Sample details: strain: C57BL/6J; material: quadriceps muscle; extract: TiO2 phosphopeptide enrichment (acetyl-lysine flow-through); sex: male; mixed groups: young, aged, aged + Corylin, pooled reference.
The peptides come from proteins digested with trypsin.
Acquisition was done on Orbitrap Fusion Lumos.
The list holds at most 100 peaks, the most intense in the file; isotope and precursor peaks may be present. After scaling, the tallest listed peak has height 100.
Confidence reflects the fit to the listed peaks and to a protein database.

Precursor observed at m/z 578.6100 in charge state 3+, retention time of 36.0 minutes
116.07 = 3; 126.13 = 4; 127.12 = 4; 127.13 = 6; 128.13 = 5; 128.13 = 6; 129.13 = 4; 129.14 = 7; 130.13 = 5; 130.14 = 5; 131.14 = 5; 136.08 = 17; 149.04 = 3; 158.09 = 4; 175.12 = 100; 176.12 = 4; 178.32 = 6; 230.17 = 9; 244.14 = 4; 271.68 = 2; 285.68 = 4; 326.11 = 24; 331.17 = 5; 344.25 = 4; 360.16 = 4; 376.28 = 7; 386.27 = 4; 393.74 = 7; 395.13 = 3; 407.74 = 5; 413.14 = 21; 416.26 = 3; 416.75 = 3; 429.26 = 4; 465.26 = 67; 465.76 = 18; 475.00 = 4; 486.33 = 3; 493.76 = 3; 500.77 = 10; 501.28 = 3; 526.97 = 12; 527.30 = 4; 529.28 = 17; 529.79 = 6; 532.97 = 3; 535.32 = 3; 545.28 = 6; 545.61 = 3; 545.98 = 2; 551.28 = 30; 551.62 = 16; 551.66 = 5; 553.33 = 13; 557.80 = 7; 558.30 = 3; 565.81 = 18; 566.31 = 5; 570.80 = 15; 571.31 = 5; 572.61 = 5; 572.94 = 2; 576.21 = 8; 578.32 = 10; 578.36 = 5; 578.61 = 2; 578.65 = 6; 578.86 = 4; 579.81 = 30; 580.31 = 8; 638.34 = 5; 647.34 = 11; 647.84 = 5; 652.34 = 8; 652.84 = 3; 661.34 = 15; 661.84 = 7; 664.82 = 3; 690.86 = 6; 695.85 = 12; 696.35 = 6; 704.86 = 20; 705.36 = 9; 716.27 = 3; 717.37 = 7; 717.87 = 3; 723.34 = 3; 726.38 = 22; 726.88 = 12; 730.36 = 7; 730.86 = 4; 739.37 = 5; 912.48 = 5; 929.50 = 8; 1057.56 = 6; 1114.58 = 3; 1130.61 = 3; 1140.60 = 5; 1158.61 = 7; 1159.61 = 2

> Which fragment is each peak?
175.12 → y1+
326.11 → y2+
413.14 → y3+
576.21 → y4+
386.27 → b1+
285.68 → b3++
407.74 → b5++
929.50 → b6+
465.26 → b6++
500.77 → b7++
1057.56 → b8+
529.28 → b8++
1158.61 → b9+
661.34 → b10++
704.86 → b11++
158.09 → y1-NH3+
395.13 → y3-H2O+
716.27 → y6-H2O+
553.33 → b3-NH3+
912.48 → b6-NH3+
1140.60 → b9-H2O+
570.80 → b9-H2O++
652.34 → b10-H2O++
695.85 → b11-H2O++
1130.61 → a9+
572.61 → p-H2O+++
578.61 → p+++
360.16 → int PFD
136.08 → imm(Y)
230.17 → whole tag
126.13 → tag reporter
127.12 → tag reporter
127.13 → tag reporter
128.13 → tag reporter
128.13 → tag reporter
129.13 → tag reporter
129.14 → tag reporter
130.13 → tag reporter
130.14 → tag reporter
131.14 → tag reporter
176.12 → y1+ isotope
465.76 → b6++ isotope
501.28 → b7++ isotope
529.79 → b8++ isotope
571.31 → b9-H2O++ isotope
572.94 → p-H2O+++ isotope
652.84 → b10-H2O++ isotope
661.84 → b10++ isotope
696.35 → b11-H2O++ isotope
705.36 → b11++ isotope
1159.61 → b9+ isotope

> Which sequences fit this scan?
  [+229.1629]-RPSPFDAGTYSC[+47.9847]R - very likely

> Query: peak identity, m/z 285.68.
mz=285.68; ion=b3++; description=the first 3 residues (RPS), charge 2+

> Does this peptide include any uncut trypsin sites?
The peptide contains none.

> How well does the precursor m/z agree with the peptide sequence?
A theoretical m/z of 578.6087 puts the error at +2.3 ppm.